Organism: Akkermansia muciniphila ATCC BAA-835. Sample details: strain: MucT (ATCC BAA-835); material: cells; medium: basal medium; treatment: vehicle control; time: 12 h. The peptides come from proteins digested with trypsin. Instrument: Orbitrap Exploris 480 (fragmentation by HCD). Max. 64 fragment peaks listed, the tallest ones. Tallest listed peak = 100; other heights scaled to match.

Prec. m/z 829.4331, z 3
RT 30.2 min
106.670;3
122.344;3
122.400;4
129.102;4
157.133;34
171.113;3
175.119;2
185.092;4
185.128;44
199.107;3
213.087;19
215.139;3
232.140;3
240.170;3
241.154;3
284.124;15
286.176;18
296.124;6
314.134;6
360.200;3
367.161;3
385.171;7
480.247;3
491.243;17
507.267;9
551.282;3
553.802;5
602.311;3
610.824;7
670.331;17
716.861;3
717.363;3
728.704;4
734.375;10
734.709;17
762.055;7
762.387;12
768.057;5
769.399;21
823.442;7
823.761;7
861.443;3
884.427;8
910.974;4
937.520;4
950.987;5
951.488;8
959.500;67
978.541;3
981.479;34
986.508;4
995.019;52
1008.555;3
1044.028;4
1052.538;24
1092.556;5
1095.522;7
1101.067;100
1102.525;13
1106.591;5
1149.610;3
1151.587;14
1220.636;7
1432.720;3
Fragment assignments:
* 175.119 = y1
* 232.140 = y2
* 360.200 = y3
* 507.267 = y4
* 670.331 = y5
* 769.399 = y6
* 884.427 = y7
* 981.479 = y8
* 491.243 = y8++
* 1095.522 = y9
* 861.443 = y15++
* 910.974 = y16++
* 959.500 = y17++
* 995.019 = y18++
* 1052.538 = y19++
* 1101.067 = y20++
* 734.375 = y20+++
* 1151.587 = y21++
* 768.057 = y21+++
* 185.128 = b2
* 286.176 = b3
* 950.987 = y17-NH3++
* 986.508 = y18-NH3++
* 1044.028 = y19-NH3++
* 480.247 = b5-H2O
* 551.282 = b6-H2O
* 157.133 = a2
* 823.761 = precursor-NH3+++
* 171.113 = internal TP-CO
* 185.092 = internal PD-CO
* 199.107 = internal TP
* 213.087 = internal PD
* 215.139 = internal LT
* 284.124 = internal PDA
* 296.124 = internal TPD-H2O
* 314.134 = internal TPD
* 385.171 = internal TPDA
* 734.709 = y20+++ M+1
* 951.488 = y17-NH3++ M+1
Interpretation: ALTPDAPVLRGTAQNPDVYFQGR (secure)
Chemical formula: C110H172N32O34
Calculated mass: 2485.2714 Da
Mass error: +2.5 ppm
Share of listed intensity explained: 84%
Backbone bonds with an ion: 16 of 22
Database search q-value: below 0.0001
From protein: Pyruvate flavodoxin/ferredoxin oxidoreductase domain protein (Amuc_0799, B2UQ98)
Location: 211-233
Protein's organism: Akkermansia muciniphila
Measured neutral mass: 2485.277 Da